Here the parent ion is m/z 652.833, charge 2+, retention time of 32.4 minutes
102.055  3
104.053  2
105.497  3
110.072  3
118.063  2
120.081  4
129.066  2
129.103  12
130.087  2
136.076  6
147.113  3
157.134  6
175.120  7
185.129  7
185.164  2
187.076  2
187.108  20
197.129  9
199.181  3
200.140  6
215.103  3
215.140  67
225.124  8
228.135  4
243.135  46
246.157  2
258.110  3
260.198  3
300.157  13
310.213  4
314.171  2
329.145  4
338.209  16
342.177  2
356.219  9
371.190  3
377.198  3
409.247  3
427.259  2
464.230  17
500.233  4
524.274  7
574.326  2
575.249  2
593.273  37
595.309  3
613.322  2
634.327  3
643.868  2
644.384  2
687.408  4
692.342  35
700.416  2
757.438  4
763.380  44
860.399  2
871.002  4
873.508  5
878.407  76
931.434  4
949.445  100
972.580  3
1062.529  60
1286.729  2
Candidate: EIIADAVESMAR - very high
Elemental formula: C54H93N15O20S
Intensity explained: 80%
Bond coverage: 10 of 11
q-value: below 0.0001
Source protein: Dihydroxy-acid dehydratase (ilvD, Q6M0F3)
Precursor neutral mass: 1303.651 Da
Order not fixed by the main ion series: E1-I2
Peak annotations: 102.055 a1, 104.053 imm(M), 157.134 int(IA-CO), 175.120 y1, 185.129 int(IA), 215.140 a2, 225.124 b2-H2O, 243.135 b2, 246.157 y2, 258.110 int(ADA), 300.157 int(IAD), 338.209 b3-H2O, 356.219 b3, 377.198 y3, 409.247 b4-H2O, 427.259 b4, 464.230 y4, 524.274 b5-H2O, 593.273 y5, 595.309 b6-H2O, 613.322 b6, 692.342 y6, 763.380 y7, 860.399 y8-H2O, 878.407 y8, 931.434 y9-H2O, 949.445 y9, 1062.529 y10
Likely co-fragmented peptide: DVNINIGEKVSVLNAEIK/3 at m/z 652.37, with 147.113 y1, 215.103 b2, 260.198 y2, 329.145 b3, 687.408 y6, 873.508 y8, 972.580 y9, 1286.729 y12

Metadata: The study's record names Nitratidesulfovibrio vulgaris str. Hildenborough and Methanococcus maripaludis S2. Experimental condition: material: whole cells; medium: CCMA medium, anaerobic, 37 °C; time: stationary phase. The digestion used trypsin. Instrument: Orbitrap Exploris 480, HCD.